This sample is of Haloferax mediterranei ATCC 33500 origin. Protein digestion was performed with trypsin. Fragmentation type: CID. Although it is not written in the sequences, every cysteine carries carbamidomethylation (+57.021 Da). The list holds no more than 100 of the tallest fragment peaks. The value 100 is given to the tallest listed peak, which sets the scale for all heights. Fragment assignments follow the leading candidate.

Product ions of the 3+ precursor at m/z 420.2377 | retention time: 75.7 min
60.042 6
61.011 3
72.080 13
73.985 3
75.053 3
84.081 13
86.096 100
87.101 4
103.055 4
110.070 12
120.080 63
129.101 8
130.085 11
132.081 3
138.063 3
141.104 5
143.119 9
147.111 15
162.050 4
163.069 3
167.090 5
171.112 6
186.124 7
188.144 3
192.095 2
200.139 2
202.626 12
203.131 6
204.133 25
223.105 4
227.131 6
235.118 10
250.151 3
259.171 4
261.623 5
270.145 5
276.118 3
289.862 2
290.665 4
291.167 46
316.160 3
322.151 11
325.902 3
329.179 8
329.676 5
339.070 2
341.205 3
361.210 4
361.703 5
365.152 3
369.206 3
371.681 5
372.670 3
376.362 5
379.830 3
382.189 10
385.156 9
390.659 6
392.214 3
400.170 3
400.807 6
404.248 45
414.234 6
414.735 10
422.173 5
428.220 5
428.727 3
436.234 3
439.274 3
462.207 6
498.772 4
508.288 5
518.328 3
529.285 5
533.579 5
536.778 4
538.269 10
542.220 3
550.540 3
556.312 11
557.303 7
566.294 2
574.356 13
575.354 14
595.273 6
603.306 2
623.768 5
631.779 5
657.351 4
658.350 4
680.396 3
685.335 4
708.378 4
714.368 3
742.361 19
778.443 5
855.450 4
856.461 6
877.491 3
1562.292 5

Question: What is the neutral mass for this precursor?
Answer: First m/z − 1.00728, then × 3: 1257.691 Da.

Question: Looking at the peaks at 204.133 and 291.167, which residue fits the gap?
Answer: Between the peaks lies a gap of 87.034, matching serine (S), for which the residue mass is 87.032.

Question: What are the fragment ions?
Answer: 147.11 y1; 204.13 y2; 291.17 y3; 404.25 y4; 202.63 y4^2+; 259.17 y5^2+; 574.36 y6; 361.21 y7^2+; 778.44 y8; 877.49 y9; 556.31 y11^2+; 382.19 b3; 538.27 b5; 685.34 b6; 742.36 b7; 371.68 b7^2+; 855.45 b8; 428.22 b8^2+; 129.10 y1-18; 130.09 y1-17; 186.12 y2-18; 498.77 y10-18^2+; 714.37 a7; 414.23 parent-18^3+; 143.12 int. GI-28; 171.11 int. GI; 235.12 int. PH; 72.08 immonium V; 84.08 immonium K-17; 86.10 immonium L/I; 110.07 immonium H; 120.08 immonium F

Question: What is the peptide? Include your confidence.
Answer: {"FPHVGFGILSGK": "99%"}

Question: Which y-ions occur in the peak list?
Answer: y1, y2, y3, y4, y5, y6, y7, y8, y9 and y11.

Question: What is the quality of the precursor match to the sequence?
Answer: The m/z calculates to 420.2363, so the error is +3.4 ppm.

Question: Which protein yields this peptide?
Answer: Cobalamin import ATP-binding protein BtuD (znuC, I3R776), residues 125 to 136.

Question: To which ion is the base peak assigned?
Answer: The peak at m/z 86.096 belongs to immonium L/I, i.e. the immonium ion of leucine or isoleucine.